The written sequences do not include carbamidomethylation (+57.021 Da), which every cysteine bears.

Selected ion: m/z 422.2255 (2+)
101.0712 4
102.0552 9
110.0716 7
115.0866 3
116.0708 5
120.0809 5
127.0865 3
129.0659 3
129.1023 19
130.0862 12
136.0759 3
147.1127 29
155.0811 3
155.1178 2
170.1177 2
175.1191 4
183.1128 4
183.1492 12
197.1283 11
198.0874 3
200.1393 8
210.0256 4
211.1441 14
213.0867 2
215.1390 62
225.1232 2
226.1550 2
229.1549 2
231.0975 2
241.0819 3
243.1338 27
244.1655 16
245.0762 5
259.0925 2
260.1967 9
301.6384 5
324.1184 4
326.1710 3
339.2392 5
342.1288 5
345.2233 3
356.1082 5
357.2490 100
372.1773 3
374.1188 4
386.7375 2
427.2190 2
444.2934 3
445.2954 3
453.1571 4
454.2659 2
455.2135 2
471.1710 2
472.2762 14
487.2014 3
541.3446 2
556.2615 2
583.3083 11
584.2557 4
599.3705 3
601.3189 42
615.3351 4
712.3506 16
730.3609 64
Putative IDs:
- LEEDPLK	99%
Calculated monoisotopic mass: 842.4385 Da
Error: -2.5 ppm
Organism: Xenopus laevis
Order not shown by the fragments: none
Peak identities: 102.0552 (immonium E); 129.1023 (y1-H2O); 130.0862 (y1-NH3); 147.1127 (y1); 183.1492 (internal-PL-CO); 211.1441 (internal-PL); 213.0867 (internal-DP); 215.1390 (a2); 225.1232 (b2-H2O); 231.0975 (internal-EE-CO); 241.0819 (internal-EE-H2O); 243.1338 (b2); 245.0762 (internal-ED); 259.0925 (internal-EE); 260.1967 (y2); 324.1184 (internal-EDP-H2O); 326.1710 (internal-DPL); 339.2392 (y3-H2O); 342.1288 (internal-EDP); 356.1082 (internal-EED-H2O); 357.2490 (y3); 372.1773 (b3); 374.1188 (internal-EED); 454.2659 (y4-H2O); 455.2135 (internal-EDPL); 471.1710 (internal-EEDP); 472.2762 (y4); 487.2014 (b4); 556.2615 (a5); 583.3083 (y5-H2O); 584.2557 (b5); 601.3189 (y5); 712.3506 (y6-H2O); 730.3609 (y6)

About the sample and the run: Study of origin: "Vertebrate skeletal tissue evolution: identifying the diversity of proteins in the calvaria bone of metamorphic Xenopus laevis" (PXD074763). Organism: Xenopus laevis. Sample details: material: calvaria bone (frontoparietal); time: stage NF60 (metamorphic tadpole). Digestion enzyme: trypsin. Acquired on Q Exactive HF-X with HCD.